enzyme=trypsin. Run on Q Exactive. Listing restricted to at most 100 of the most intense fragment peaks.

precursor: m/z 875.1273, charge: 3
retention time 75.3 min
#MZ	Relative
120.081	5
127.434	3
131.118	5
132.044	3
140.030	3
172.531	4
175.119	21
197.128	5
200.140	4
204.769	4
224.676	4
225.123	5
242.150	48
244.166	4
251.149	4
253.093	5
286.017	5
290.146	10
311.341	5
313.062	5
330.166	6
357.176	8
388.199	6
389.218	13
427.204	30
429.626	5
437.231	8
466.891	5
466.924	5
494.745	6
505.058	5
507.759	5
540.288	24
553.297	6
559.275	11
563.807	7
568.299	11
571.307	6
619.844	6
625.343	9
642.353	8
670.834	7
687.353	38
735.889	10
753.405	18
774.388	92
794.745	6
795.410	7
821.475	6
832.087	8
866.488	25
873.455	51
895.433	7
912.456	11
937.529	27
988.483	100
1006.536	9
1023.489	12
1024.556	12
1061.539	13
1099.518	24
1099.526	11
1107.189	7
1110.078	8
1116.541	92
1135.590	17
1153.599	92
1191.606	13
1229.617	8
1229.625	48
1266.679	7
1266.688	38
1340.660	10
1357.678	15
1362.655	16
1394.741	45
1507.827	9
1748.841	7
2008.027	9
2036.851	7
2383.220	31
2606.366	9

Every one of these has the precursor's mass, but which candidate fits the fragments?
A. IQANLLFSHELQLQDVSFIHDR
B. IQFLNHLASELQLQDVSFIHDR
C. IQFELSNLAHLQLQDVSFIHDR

The answer is B.

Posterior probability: 99%
Peak identities: 175.119 [y1]; 290.146 [y2]; 427.204 [y3]; 540.288 [y4]; 687.353 [y5]; 774.388 [y6]; 873.455 [y7]; 437.231 [y7++]; 988.483 [y8]; 494.745 [y8++]; 1116.541 [y9]; 1229.625 [y10]; 1357.678 [y11]; 735.889 [y12++]; 2008.027 [y17]; 1061.539 [y18++]; 1191.606 [y20++]; 794.745 [y20+++]; 242.150 [b2]; 389.218 [b3]; 753.405 [b6]; 866.488 [b7]; 937.529 [b8]; 1024.556 [b9]; 1153.599 [b10]; 1266.688 [b11]; 1394.741 [b12]; 1507.827 [b13]; 1099.518 [y9-NH3]; 1340.660 [y11-NH3]; 670.834 [y11-NH3++]; 225.123 [b2-NH3]; 1006.536 [b9-H2O]; 1135.590 [b10-H2O]; 568.299 [b10-H2O++]; 251.149 [internal HL]; 253.093 [internal HD]; 330.166 [internal SEL]; 357.176 [internal LQD]; 120.081 [immonium F]